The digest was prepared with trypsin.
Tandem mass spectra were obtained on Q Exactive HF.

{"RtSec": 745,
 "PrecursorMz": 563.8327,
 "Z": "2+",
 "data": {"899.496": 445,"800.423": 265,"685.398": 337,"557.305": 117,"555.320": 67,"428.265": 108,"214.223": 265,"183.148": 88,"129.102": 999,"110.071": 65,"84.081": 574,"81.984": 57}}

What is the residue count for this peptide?
Residues: 10.

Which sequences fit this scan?
KVVDKEGVPR (0.99)

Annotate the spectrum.
84.08	imm K-NH3
428.27	y4
555.32	p-NH3++
557.31	y5
685.40	y6
800.42	y7
899.50	y8

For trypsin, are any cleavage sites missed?
2 skipped, after K1 and K5.